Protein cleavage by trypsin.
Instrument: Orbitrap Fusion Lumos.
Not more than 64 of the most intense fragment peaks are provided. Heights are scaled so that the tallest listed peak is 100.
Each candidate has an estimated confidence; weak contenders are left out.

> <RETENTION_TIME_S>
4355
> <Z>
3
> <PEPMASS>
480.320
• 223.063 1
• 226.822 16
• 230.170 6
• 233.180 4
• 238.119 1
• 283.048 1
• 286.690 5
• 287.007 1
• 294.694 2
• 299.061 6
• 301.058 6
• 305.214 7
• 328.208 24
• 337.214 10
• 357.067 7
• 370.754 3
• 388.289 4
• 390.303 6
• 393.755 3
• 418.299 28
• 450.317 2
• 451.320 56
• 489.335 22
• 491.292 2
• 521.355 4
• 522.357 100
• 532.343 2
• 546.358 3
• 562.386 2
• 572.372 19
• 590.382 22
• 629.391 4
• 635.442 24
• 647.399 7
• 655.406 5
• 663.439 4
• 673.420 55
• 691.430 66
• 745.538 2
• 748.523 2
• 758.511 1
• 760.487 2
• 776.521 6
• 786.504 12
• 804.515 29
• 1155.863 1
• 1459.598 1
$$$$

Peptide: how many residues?
8 amino acid residues.

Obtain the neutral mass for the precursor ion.
M = (m/z − 1.00728) × 3 = 1437.938 Da.

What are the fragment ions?
y1	451.320
y2	522.357
y3	635.442
y4	748.523
b1	418.299
b2	489.335
b3	590.382
b4	691.430
b5	804.515
b3-H2O	572.372
b4-H2O	673.420
b5-H2O	786.504
a1	390.303
a3	562.386
a4	663.439
a5	776.521
tag ion	305.214

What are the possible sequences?
* (tmtpro)-IATTLIAK(tmtpro)	99%

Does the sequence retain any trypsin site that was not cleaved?
The peptide contains none.

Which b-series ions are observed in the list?
b1, b2, b3, b4 and b5.

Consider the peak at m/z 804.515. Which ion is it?
m/z 804.515 represents b5, namely the first 5 residues (IATTL), charge 1+.

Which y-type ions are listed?
y1, y2, y3 and y4.